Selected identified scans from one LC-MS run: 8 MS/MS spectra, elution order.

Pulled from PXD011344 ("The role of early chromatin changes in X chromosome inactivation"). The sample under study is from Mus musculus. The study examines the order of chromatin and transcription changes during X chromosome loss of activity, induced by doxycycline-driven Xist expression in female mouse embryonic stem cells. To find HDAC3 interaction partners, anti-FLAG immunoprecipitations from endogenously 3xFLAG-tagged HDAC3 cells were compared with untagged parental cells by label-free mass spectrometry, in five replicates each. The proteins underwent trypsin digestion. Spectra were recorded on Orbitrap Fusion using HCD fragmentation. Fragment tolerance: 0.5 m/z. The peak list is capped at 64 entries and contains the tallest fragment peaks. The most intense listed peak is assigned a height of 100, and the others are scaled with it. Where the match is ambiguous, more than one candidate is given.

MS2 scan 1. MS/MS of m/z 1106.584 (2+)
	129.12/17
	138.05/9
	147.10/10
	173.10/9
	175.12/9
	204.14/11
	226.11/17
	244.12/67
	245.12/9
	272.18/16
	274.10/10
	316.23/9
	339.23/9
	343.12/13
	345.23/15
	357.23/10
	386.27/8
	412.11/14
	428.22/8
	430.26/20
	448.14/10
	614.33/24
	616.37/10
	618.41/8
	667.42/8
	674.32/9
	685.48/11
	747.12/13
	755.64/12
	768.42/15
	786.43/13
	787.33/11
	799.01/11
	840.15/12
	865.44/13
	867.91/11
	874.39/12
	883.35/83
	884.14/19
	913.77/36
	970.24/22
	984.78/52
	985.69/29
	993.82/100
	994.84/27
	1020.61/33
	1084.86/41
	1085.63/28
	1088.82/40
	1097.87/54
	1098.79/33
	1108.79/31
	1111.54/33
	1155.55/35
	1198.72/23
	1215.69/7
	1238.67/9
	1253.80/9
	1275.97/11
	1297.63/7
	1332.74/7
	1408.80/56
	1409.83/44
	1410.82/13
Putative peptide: TATSSPASTPLSPMRLPATTPK (near certain)
Modified residues: none; Intensity explained: 40%; Order not shown by the fragments: T1-A2, P6-A7, P10-S12, P13-L16, P17-T19
Labelled peaks: {"y2": 244.12, "y13": 1408.80, "p-18^2": 1097.87, "y13 iso1": 1409.83, "y10": 1111.54, "y20^2": 1020.61, "y6": 614.33, "y11 or b13": 1198.72, "y19^2": 970.24, "b5-18": 430.26, "y2-18": 226.11, "y1-18": 129.12, "y3": 345.23, "b9-18": 786.43, "y8-18": 865.44, "b4-18": 343.12, "y14^2": 755.64, "b8-18": 685.48, "y15^2": 799.01, "b5": 448.14, "b7": 616.37, "y1": 147.10, "b3": 274.10, "b2": 173.10, "y4-18": 428.22}

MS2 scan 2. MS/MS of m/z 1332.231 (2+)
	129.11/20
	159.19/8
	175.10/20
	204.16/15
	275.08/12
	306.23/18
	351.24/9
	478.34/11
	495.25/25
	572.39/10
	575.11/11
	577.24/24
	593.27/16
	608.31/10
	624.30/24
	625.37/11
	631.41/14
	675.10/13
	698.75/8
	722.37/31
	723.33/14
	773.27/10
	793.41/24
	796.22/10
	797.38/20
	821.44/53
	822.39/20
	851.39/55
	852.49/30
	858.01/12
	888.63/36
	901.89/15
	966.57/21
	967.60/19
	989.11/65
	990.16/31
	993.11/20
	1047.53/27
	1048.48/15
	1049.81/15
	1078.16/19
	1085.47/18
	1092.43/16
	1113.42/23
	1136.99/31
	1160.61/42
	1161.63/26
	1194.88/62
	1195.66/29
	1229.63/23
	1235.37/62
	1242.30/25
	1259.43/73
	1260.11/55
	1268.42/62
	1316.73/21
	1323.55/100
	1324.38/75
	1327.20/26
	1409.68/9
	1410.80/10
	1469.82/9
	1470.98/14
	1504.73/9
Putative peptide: GHRIEEVPELPLVVEDKVEGYKK (very likely)
Modified residues: none; Intensity explained: 44%; Order not shown by the fragments: G1-H2, I4-E5, P8-E9, P11-V13, V14-E15, K17-V18, G20-Y21
Labelled peaks: {"p-18^2": 1323.55, "b22^2": 1259.43, "y21^2": 1235.37, "y7": 851.39, "b7": 821.44, "b10": 1160.61, "b6": 722.37, "y7 iso1": 852.49, "b9": 1047.53, "b10 iso1": 1161.63, "y4": 495.25, "a7": 793.41, "y5": 624.30, "a11": 1229.63, "y8": 966.57, "y1-18": 129.11, "b7 iso1": 822.39, "b5": 593.27, "b9 iso1": 1048.48, "y2": 275.08, "y4-17": 478.34, "y5 iso1": 625.37, "b3": 351.24, "b13": 1469.82}

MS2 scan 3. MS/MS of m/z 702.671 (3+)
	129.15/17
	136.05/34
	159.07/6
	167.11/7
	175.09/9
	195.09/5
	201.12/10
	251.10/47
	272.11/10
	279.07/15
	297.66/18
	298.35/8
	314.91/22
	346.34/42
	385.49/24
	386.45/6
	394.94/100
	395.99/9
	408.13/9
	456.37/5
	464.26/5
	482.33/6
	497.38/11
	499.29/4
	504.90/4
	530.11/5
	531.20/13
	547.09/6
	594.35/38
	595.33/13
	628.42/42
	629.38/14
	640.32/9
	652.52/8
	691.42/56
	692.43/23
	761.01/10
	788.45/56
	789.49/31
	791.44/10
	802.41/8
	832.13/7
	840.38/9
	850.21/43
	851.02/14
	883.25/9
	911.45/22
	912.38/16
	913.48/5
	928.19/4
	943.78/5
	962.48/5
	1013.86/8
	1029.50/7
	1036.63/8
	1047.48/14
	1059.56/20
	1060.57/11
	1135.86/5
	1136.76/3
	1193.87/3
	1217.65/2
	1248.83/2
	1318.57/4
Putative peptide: DYEPPSLSSAPCAPPPPPQR (near certain)
Modified residues: none; Intensity explained: 61%; Order not shown by the fragments: D1-Y2, P4-L7, S9-A10, C12-A13, P17-Q19
Labelled peaks: {"y7^2": 394.94, "y6": 691.42, "y7": 788.45, "a2": 251.10, "y17^2": 850.21, "y6^2": 346.34, "y5": 594.35, "imm Y": 136.05, "y7 iso1": 789.49, "y6 iso1": 692.43, "y10": 1059.56, "y5^2": 297.66, "b2": 279.07, "b10": 1047.48, "y5 iso1": 595.33, "y10 iso1": 1060.57, "y4": 497.38, "y1": 175.09, "b3": 408.13, "b7": 802.41, "b10-18": 1029.50, "y9": 962.48, "b13": 1318.57, "y12": 1217.65}

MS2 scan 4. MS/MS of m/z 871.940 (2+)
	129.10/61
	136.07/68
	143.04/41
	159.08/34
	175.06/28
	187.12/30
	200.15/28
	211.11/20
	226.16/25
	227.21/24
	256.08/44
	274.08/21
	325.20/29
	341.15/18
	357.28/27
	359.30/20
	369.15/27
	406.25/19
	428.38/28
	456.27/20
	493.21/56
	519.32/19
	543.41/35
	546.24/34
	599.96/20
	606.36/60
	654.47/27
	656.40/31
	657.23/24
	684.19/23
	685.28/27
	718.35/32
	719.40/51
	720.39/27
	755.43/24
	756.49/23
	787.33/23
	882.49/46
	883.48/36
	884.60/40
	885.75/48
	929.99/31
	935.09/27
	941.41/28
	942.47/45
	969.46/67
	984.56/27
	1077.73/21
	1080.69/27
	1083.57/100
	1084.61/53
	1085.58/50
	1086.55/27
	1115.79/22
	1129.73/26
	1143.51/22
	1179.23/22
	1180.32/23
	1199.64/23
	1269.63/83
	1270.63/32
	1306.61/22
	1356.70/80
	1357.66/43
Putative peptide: VSSLSWNSYILSSGSR (near certain)
Modified residues: none; Intensity explained: 44%; Order not shown by the fragments: V1-S2, S13-S15
Labelled peaks: {"y10": 1083.57, "y11": 1269.63, "y12": 1356.70, "imm Y": 136.07, "y9": 969.46, "y6": 606.36, "y5": 493.21, "y10 iso1": 1084.61, "y7": 719.40, "y8": 882.49, "b3-18": 256.08, "y12 iso1": 1357.66, "y11 iso1": 1270.63, "b2": 187.12, "y1": 175.06, "b4-18": 369.15, "y7 iso1": 720.39, "b3": 274.08, "b5-18": 456.27, "a4": 359.30, "y4": 406.25}

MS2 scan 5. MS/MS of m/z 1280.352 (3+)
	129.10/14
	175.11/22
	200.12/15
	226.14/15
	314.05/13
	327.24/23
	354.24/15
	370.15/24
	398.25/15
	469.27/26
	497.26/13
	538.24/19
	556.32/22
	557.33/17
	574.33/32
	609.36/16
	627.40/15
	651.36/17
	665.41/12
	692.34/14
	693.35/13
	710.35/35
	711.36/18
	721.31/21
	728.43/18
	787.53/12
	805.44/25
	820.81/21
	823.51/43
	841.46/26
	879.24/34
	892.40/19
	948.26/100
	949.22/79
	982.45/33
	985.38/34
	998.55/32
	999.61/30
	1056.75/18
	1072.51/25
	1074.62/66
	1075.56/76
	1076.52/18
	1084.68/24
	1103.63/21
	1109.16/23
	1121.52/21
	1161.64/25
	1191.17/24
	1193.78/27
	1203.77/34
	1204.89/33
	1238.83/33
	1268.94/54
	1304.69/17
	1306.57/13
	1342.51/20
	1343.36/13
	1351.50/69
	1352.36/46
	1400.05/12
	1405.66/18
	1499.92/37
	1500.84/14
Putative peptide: VVQAASATLPTVPQKPSQNFQIQTTEPTPTQVYIR (very likely)
Modified residues: none; Intensity explained: 35%; Order not shown by the fragments: V1-Q3, P10-V12, P13-Q14, K15-Q23, P27-I34
Labelled peaks: {"y23^2": 1351.50, "y9": 1074.62, "b9-18": 823.51, "y26^2": 1499.92, "b8-18": 710.35, "y10": 1203.77, "y21^2": 1238.83, "b9": 841.46, "b5": 469.27, "a4": 370.15, "b3": 327.24, "y1": 175.11, "b6": 556.32, "b6-18 or y9^2": 538.24, "b8-18 iso1": 711.36, "b8": 728.43, "y12": 1405.66, "y11": 1304.69, "b7-18": 609.36, "b4": 398.25, "b7": 627.40}

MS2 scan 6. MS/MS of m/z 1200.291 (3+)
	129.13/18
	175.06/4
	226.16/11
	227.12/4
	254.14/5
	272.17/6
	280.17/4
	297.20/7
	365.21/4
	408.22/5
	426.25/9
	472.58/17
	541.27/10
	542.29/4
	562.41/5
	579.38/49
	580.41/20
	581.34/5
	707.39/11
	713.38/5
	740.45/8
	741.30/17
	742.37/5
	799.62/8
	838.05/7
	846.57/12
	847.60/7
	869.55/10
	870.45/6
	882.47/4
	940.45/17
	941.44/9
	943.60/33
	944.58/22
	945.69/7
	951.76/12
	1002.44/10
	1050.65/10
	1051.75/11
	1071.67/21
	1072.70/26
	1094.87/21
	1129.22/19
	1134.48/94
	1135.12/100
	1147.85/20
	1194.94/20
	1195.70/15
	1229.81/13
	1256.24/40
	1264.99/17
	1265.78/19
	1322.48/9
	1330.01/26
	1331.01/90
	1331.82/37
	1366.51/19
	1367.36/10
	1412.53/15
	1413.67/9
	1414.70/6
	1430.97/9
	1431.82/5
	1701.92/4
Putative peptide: AKPQAEDEAPPRPPLPELYSPEDQPPAVPPLPR (very likely)
Modified residues: none; Intensity explained: 39%; Order not shown by the fragments: A1-P3, Q4-D7, R12-L15, P16-Y19, S20-D23, P26-V28, P29-L31
Labelled peaks: {"b11": 1134.48, "y5": 579.38, "y9": 943.60, "y24^2": 1330.01, "y9 iso1": 944.58, "y10": 1071.67, "y5 iso1": 580.41, "b23^2": 1264.99, "b9": 940.45, "y9^2": 472.58, "y8": 846.57, "b19^2": 1050.65, "b8": 869.55, "b9 iso1": 941.44, "b15^2": 799.62, "b7": 740.45, "y8 iso1": 847.60, "b3": 297.20, "b8 iso1": 870.45, "y2": 272.17, "y2-18": 254.14, "b4-17": 408.22, "y5-17": 562.41, "b3-17": 280.17, "y1": 175.06}

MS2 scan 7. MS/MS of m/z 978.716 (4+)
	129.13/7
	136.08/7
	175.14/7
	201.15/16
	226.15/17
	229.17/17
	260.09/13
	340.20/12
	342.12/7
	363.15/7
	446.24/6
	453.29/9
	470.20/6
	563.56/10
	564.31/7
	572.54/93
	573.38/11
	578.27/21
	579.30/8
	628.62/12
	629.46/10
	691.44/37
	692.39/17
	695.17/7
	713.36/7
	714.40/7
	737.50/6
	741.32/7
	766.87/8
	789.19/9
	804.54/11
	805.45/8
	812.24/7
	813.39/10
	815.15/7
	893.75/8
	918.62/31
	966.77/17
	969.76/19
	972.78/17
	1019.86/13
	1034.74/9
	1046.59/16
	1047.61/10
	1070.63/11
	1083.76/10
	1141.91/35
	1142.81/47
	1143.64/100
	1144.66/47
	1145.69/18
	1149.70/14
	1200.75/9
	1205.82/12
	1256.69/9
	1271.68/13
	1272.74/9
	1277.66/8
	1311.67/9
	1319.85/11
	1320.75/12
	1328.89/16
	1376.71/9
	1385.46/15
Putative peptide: EVMQATATSGFTSGMEDKHSSDASSLLPQNILSQTSR (very likely)
Modified residues: none; Intensity explained: 59%; Order not shown by the fragments: E1-V2, M3-S13, G14-E16, D17-D22, A23-L26, S33-Q34, T35-S36
Labelled peaks: {"y10": 1143.64, "y10^2": 572.54, "y21^2": 1142.81, "y10 iso1": 1144.66, "y6": 691.44, "y8": 918.62, "y5": 578.27, "y6 iso1": 692.39, "b2": 229.17, "y9": 1046.59, "b26^2": 1328.89, "a2": 201.15, "b27^2": 1385.46, "b22^2": 1149.70, "y7": 804.54, "b26-18^2": 1319.85, "y9 iso1": 1047.61, "b13": 1311.67, "y11": 1256.69, "b22^3": 766.87, "y5 iso1": 579.30, "b7-17": 714.40, "y3": 363.15, "y1": 175.14, "b7-18": 713.36, "b3-18": 342.12, "b4-18": 470.20}

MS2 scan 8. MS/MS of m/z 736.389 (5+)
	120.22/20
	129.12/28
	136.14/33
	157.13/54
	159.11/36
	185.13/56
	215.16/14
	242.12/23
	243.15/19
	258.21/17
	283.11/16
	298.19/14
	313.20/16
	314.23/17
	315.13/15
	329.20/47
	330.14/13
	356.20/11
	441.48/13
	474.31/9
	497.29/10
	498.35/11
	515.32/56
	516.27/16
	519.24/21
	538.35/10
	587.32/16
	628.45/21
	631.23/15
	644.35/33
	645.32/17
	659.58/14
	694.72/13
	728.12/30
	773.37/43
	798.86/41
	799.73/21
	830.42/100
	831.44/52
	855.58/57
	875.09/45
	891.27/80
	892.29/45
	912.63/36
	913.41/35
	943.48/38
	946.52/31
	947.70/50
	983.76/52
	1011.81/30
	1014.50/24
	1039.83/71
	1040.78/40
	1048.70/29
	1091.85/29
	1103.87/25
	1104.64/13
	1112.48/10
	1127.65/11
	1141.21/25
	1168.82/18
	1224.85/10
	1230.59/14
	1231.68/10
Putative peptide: LAELEGRQEELLRENLALKELCLALGEEWGPR (near certain)
Modified residues: none; Intensity explained: 51%; Order not shown by the fragments: L1-A2, L4-N15, A17-L18, E20-L21, G30-R32
Labelled peaks: {"y7": 830.42, "b15^2": 891.27, "b18^2": 1039.83, "y4": 515.32, "b2": 185.13, "a2 or y1-18": 157.13, "y7 iso1": 831.44, "b16^2": 947.70, "y3": 329.20, "y6": 773.37, "y8": 943.48, "imm W": 159.11, "b24^3": 912.63, "y5": 644.35, "b19^2": 1103.87, "y9": 1014.50, "y4^2": 258.21, "b3": 314.23, "y5 iso1": 645.32, "y4 iso1": 516.27, "y11": 1230.59, "y10": 1127.65, "y4-17": 498.35, "b21^2": 1224.85, "b5-18": 538.35, "y11 iso1": 1231.68, "y4-18": 497.29}